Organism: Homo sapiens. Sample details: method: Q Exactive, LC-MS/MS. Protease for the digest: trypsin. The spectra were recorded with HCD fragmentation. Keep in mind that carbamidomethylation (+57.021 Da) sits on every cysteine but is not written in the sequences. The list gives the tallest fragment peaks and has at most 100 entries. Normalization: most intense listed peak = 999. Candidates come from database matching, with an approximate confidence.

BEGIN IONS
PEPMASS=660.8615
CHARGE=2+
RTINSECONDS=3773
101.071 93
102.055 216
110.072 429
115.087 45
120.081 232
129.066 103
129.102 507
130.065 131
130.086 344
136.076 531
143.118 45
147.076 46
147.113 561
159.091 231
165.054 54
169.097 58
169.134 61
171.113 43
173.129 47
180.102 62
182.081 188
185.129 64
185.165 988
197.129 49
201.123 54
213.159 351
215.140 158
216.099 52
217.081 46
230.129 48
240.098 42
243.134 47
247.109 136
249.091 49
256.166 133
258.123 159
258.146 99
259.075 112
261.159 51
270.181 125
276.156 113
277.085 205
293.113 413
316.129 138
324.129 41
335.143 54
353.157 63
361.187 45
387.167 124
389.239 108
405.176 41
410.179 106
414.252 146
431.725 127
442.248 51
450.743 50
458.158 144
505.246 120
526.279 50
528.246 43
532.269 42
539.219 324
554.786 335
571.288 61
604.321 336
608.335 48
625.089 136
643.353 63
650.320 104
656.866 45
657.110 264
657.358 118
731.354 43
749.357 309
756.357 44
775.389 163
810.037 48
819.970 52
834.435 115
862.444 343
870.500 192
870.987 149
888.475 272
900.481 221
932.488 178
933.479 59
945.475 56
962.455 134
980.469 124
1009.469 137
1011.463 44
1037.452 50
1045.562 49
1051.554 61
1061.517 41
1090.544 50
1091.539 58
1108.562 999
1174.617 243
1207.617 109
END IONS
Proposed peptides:
1. LVGYLDRN(+0.98)LEK | firm
Modified residues: deamidation on N8
Chemical formula: C59H97N15O19
Precursor error: -0.1 ppm
Backbone bonds with an ion: 8 of 10
Measured neutral mass: 1319.708 Da
Order taken from the database: D6-N8
Explained peaks:
* 147.113 = y(1)
* 276.156 = y(2)
* 389.239 = y(3)
* 775.389 = y(6)
* 888.475 = y(7)
* 1051.554 = y(8)
* 526.279 = y(8)++
* 1108.562 = y(9)
* 554.786 = y(9)++
* 1207.617 = y(10)
* 604.321 = y(10)++
* 213.159 = b(2)
* 270.181 = b(3)
* 932.488 = b(8)
* 1045.562 = b(9)
* 1174.617 = b(10)
* 129.102 = y(1)-H2O
* 130.086 = y(1)-NH3
* 258.146 = y(2)-H2O
* 1090.544 = y(9)-H2O
* 1091.539 = y(9)-NH3
* 643.353 = b(6)-H2O
* 185.165 = a(2)
* 215.140 = internal LE-CO
* 243.134 = internal LE
* 102.055 = immonium E
* 136.076 = immonium Y